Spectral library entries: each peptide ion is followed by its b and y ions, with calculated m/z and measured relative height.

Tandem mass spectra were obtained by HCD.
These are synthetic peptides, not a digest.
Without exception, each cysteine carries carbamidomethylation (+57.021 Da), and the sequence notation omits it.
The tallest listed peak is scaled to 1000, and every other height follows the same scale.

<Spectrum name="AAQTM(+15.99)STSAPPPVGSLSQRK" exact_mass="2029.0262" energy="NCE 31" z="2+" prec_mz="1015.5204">
<mz>143.0815 271.1401 372.1878 431.2725 518.3045 519.2231 583.3380 606.2552 718.4206 775.4421 794.3349 829.9302 865.3720 880.4540 971.5632 1068.6160 1165.6688 1236.7059 1323.7379 1424.7856 1511.8176</mz>
<intensity>22 27 26 17 57 31 115 20 22 54 27 27 23 26 46 179 1000 104 108 39 100</intensity>
<ann>"b(2)" "b(3)" "b(4)" "y(3)" "y(4)" "b(5)" "y(11)++" "b(6)" "y(6)" "y(7)" "b(8)" "y(16)++" "b(9)" "y(17)++" "y(9)" "y(10)" "y(11)" "y(12)" "y(13)" "y(14)" "y(15)"</ann>
</Spectrum>

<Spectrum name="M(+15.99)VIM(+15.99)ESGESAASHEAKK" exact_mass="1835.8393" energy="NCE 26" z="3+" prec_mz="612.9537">
<mz>147.1128 247.1111 346.2449 360.1952 385.7114 421.2299 464.7460 507.2306 557.7780 601.2940 636.2731 665.8153 699.3784 723.3052 739.3330 746.3082 770.4155 781.8267 795.8751 845.4092 928.4847</mz>
<intensity>36 212 9 123 10 9 36 16 30 151 9 138 22 9 517 16 25 18 1000 93 25</intensity>
<ann>"y(1)" "b(2)" "y(3)" "b(3)" "y(7)++" "y(8)++" "y(9)++" "b(4)" "y(11)++" "y(12)++" "b(5)" "y(13)++" "y(6)" "b(6)" "y(14)++" "b(14)++" "y(7)" "b(15)++" "y(15)++" "y(16)++" "y(9)"</ann>
</Spectrum>

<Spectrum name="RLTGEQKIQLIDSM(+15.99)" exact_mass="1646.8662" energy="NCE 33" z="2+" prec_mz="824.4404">
<mz>166.0532 253.0853 270.1924 368.1122 371.2401 463.7745 481.1963 527.8038 557.3042 584.3458 594.2803 640.8879 685.3628 698.4014 741.9174 813.4577 926.5418 1054.6003 1167.6844 1280.7686</mz>
<intensity>1000 639 78 310 101 357 196 470 418 847 183 499 625 894 119 622 695 490 281 249</intensity>
<ann>"y(1)" "y(2)" "b(2)" "y(3)" "b(3)" "b(8)++" "y(4)" "b(9)++" "b(5)" "b(10)++" "y(5)" "b(11)++" "b(6)" "b(12)++" "b(13)++" "b(7)" "b(8)" "b(9)" "b(10)" "b(11)"</ann>
</Spectrum>